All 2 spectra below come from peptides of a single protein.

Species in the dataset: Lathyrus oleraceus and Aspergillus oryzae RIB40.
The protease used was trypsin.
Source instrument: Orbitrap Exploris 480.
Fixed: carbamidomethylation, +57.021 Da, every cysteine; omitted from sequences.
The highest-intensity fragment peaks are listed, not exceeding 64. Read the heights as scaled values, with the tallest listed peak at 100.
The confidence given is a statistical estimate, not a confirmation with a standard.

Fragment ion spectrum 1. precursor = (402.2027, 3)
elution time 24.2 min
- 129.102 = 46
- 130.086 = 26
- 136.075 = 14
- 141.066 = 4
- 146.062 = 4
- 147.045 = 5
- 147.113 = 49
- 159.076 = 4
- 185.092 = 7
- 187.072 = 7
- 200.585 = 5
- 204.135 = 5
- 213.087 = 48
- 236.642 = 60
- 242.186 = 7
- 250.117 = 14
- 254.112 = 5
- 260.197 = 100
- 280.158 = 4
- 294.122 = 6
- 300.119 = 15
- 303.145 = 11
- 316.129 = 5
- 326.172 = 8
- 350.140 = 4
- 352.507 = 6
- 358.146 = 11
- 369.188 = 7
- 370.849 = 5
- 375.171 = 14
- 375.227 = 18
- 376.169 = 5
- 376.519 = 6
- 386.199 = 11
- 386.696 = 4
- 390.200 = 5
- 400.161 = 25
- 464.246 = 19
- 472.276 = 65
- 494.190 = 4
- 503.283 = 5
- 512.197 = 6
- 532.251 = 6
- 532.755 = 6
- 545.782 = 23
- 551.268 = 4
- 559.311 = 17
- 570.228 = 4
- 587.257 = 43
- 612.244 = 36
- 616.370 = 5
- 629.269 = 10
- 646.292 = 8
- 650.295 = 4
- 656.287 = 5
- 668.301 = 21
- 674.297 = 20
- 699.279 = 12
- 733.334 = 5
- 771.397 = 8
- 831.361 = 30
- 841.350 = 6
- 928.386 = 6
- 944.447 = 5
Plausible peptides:
* NYRPDSPDLK (prob. 0.99)
Peak labels:
129.102	y(1)-H2O
130.086	y(1)-NH3
136.075	immonium Y
147.113	y(1)
185.092	internal SP
213.087	internal PD
236.642	y(4)++
242.186	y(2)-H2O
250.117	a(2)
260.197	y(2)
280.158	y(5)++
300.119	internal PDS
326.172	internal PDL
369.188	internal RPD
375.227	y(3)
386.199	y(7)++
464.246	y(8)++
472.276	y(4)
512.197	internal PDSPD
532.251	internal YRPD
545.782	y(9)++
559.311	y(5)
629.269	b(5)-NH3
646.292	b(5)
733.334	b(6)
771.397	y(7)
928.386	b(8)-NH3

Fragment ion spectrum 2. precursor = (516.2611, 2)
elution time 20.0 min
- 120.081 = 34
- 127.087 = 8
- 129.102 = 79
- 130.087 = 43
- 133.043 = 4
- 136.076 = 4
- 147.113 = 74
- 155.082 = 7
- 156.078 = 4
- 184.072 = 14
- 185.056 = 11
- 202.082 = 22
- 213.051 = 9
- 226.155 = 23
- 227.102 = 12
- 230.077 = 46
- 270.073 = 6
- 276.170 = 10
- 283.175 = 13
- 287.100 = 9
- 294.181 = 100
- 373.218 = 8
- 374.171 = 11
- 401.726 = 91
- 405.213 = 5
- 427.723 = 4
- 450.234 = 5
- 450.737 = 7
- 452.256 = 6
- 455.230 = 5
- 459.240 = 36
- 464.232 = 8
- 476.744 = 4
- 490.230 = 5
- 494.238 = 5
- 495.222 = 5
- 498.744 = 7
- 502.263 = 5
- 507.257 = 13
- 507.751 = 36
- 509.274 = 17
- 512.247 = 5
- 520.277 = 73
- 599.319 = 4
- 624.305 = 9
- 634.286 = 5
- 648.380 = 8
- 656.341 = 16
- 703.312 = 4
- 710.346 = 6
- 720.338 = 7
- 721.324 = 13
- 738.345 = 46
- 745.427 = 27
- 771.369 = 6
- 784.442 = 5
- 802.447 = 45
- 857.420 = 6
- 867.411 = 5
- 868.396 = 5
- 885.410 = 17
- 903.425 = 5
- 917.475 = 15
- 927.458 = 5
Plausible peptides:
* NDGPKPEFK (prob. 0.99)
Peak labels:
120.081	immonium F
127.087	internal GP-CO
129.102	y(1)-H2O
130.087	y(1)-NH3
147.113	y(1)
155.082	internal GP
202.082	a(2)
213.051	b(2)-NH3
226.155	internal PK
227.102	internal PE
230.077	b(2)
270.073	b(3)-NH3
276.170	y(2)-H2O
283.175	internal GPK
287.100	b(3)
294.181	y(2)
373.218	y(6)++
374.171	internal PEF
401.726	y(7)++
405.213	y(3)-H2O
450.234	y(8)-H2O++
459.240	y(8)++
494.238	b(5)-H2O
495.222	b(5)-NH3
502.263	y(4)-H2O
507.257	precursor-H2O++
507.751	precursor-NH3++
512.247	b(5)
520.277	y(4)
599.319	internal PKPEF
648.380	y(5)
710.346	a(7)
720.338	b(7)-H2O
721.324	b(7)-NH3
738.345	b(7)
745.427	y(6)
784.442	y(7)-H2O
802.447	y(7)
857.420	a(8)
867.411	b(8)-H2O
885.410	b(8)
917.475	y(8)

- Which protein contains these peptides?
  Extracellular metalloproteinase NpI (NpI, Q2U1G7, Aspergillus oryzae).

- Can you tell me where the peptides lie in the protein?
  NYRPDSPDLK (310-319), NDGPKPEFK (544-552).

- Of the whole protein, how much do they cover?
  19 of 634 residues covered (3%).